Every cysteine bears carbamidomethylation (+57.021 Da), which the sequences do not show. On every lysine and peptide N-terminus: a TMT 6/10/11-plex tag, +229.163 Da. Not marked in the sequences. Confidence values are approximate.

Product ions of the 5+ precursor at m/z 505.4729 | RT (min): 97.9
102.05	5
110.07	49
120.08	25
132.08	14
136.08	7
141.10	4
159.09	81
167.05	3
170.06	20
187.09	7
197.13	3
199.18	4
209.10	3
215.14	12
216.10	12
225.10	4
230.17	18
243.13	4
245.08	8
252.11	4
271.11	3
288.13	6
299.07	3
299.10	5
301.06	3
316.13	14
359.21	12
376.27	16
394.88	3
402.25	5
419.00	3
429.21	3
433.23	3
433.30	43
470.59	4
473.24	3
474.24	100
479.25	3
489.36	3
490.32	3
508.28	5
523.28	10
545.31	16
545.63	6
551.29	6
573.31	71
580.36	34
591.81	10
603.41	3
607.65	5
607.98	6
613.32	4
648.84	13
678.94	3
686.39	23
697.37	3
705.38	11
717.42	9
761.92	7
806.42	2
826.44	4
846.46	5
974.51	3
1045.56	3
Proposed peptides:
- EDVIWELLNHAQEHFGK | 99%
Elemental formula: C110[13C]8H177N27[15N]2O32 | Calculated mass: 2522.3324 Da | Error: -1.7 ppm | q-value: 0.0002 | Protein: Serotransferrin (TF, Q29443) | Organism: Bos taurus
What each peak is:
| m/z | ion |
|---|---|
| 102.05 | imm(E) |
| 110.07 | imm(H) |
| 120.08 | imm(F) |
| 159.09 | imm(W) |
| 209.10 | int. HA |
| 215.14 | int. EL-28 |
| 230.17 | tag ion |
| 243.13 | int. EL |
| 252.11 | int. NH |
| 288.13 | int. WE-28 |
| 316.13 | int. WE |
| 359.21 | b1 |
| 376.27 | y1 |
| 394.88 | y8^3+ |
| 429.21 | int. IWE |
| 433.30 | y2 |
| 470.59 | y10^3+ |
| 474.24 | b2 |
| 479.25 | y6-17^2+ |
| 508.28 | y11^3+ |
| 523.28 | y7^2+ |
| 545.31 | a3 |
| 551.29 | y12^3+ |
| 573.31 | b3 |
| 580.36 | y3 |
| 591.81 | y8^2+ |
| 613.32 | y13^3+ |
| 648.84 | y9^2+ |
| 686.39 | b4 |
| 705.38 | y10^2+ |
| 717.42 | y4 |
| 761.92 | y11^2+ |
| 826.44 | y12^2+ |
| 846.46 | y5 |
| 974.51 | y6 |
| 1045.56 | y7 |

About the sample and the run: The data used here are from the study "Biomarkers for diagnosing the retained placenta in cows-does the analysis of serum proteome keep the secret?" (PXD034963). Sample organism: Bos taurus. Experimental condition: material: serum; time: 12-24 h after calving; mixed groups: retained placenta and physiologic puerperium samples plus pooled internal standard. Digestion enzyme: trypsin. The spectra were recorded on Q Exactive.